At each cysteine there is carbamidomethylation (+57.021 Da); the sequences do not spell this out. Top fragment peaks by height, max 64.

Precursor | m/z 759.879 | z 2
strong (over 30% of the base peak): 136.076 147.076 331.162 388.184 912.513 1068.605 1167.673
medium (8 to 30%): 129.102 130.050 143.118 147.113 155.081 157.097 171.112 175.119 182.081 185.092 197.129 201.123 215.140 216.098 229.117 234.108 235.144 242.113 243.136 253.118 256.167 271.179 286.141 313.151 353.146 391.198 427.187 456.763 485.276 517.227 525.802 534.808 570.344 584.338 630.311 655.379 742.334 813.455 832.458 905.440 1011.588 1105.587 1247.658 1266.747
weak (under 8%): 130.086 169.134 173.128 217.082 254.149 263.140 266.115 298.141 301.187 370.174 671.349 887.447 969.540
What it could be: {"GAGIDSLGFAIEGPSQ": "99%"}
Modified residues: none | Calculated mass: 1517.7362 Da | Share of listed intensity explained: 24% | Bond coverage: 7 of 15 | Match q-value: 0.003 | Peptide ends: one end was not made by the enzyme
Labelled peaks:
130.050 → y1-NH3
147.076 → y1
216.098 → y2-H2O
217.082 → y2-NH3
234.108 → y2
242.113 → internal-GPS
286.141 → internal-GID
313.151 → y3-H2O
331.162 → y3
370.174 → y4-H2O
388.184 → y4
517.227 → y5
630.311 → y6
905.440 → y9

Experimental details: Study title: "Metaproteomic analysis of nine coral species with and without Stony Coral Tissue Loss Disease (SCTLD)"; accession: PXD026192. Protein cleavage by trypsin. Acquisition instrument: Orbitrap Fusion Lumos.